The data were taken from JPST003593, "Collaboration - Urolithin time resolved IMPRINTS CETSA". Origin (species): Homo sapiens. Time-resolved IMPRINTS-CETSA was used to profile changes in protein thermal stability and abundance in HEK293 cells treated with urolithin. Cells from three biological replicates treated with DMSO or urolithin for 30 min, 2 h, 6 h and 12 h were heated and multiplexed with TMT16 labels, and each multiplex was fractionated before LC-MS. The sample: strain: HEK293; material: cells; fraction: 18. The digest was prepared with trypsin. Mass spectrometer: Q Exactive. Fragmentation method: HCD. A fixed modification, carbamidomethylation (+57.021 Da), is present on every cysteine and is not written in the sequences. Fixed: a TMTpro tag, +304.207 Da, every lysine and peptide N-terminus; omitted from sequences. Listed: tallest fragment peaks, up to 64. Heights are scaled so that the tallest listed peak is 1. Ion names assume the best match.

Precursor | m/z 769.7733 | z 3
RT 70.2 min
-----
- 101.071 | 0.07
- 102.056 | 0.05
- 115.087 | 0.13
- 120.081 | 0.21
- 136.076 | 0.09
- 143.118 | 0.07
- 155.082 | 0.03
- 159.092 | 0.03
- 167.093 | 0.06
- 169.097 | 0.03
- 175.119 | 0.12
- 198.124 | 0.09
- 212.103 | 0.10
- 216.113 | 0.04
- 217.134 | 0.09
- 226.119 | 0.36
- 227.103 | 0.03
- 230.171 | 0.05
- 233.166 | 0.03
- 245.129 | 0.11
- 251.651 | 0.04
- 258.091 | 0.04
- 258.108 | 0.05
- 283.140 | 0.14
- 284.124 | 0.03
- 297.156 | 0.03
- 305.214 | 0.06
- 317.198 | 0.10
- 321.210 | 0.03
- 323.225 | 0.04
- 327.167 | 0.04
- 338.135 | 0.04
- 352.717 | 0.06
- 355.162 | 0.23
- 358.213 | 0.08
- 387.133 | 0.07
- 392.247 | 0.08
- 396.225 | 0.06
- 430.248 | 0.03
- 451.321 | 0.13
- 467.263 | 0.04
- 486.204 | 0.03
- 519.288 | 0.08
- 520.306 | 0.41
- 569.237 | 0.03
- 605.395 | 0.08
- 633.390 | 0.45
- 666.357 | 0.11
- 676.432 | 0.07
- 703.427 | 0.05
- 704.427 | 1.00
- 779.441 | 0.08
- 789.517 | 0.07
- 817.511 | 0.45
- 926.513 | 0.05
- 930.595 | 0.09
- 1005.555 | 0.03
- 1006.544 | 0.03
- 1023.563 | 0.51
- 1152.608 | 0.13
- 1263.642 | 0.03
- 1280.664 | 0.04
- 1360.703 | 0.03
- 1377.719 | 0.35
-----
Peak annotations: immonium Q = 101.071, immonium E = 102.056, immonium F = 120.081, y_1 = 175.119, int. PQ-CO = 198.124, int. PF-CO = 217.134, int. PQ = 226.119, int. EP = 227.103, int. PF = 245.129, int. QE = 258.108, cleaved tag = 305.214, int. PQE = 355.162, y_3-NH3 = 358.213, b_1 = 392.247, y_5 = 519.288, b_2 = 520.306, a_3 = 605.395, b_3 = 633.390, y_6 = 666.357, a_4 = 676.432, b_4 = 704.427, y_7 = 779.441, a_5 = 789.517, b_5 = 817.511, y_8 = 926.513, b_6 = 930.595, y_9-H2O = 1005.555, y_9-NH3 = 1006.544, y_9 = 1023.563, y_10 = 1152.608, y_11-NH3 = 1263.642, y_11 = 1280.664, y_12-NH3 = 1360.703, y_12 = 1377.719
Proposed peptide: SQLAIIPQEPFLFSGTVR [99%]
Calculated mass: 2306.2959 Da | Precursor mass error: +0.9 ppm | Explained intensity: 77% | Bonds covered: 14 of 17 | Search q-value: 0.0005 | From protein: ATP-binding cassette sub-family C member 10 (ABCC10, Q5T3U5) | Position in protein: 1321-1338 | Order taken from the database: S14-V17